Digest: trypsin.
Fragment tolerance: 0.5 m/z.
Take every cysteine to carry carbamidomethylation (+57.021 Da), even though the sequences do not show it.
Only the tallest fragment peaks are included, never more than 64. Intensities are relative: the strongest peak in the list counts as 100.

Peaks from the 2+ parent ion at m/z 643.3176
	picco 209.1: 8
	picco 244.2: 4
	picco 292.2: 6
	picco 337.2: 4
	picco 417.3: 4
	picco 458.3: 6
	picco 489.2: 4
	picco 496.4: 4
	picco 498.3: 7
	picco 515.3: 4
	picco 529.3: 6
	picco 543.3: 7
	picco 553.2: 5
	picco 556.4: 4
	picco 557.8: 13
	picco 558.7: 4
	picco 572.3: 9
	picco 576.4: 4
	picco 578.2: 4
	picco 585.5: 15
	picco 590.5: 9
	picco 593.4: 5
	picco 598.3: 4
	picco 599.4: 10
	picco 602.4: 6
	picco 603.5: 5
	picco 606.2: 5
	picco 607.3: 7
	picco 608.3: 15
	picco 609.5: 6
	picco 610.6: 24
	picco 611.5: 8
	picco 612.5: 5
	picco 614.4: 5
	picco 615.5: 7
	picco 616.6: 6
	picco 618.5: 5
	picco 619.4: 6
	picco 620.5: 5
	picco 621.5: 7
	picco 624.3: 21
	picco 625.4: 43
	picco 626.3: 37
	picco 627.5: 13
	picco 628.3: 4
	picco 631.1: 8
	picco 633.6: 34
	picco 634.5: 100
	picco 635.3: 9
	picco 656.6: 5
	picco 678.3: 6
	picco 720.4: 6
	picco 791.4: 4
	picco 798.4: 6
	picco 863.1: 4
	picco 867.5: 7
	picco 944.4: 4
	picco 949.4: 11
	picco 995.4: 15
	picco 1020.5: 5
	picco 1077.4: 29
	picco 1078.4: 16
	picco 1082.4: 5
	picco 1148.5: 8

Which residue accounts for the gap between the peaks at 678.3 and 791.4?
The spacing of 113.1 matches leucine or isoleucine (L/I), whose residue mass is 113.1.

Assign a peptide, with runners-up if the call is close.
HAGAGTLSMANAGK
Chance of being right: 99%

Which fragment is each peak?
678.3 y(7); 791.4 y(8); 949.4 y(10); 1020.5 y(11); 1077.4 y(12); 1148.5 y(13); 209.1 b(2); 337.2 b(4); 608.3 b(7); 1082.4 b(12); 634.5 parent-H2O²⁺; 1078.4 y(12) M+1

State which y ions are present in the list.
y7, y8, y10, y11, y12 and y13.

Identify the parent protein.
Peptidyl-prolyl cis-trans isomerase (A0A8W8MNT9), residues 92 to 105 (shared; other genes: 1).

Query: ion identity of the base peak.
m/z 634.5 is labelled parent-H2O²⁺, which refers to the whole peptide after loss of water.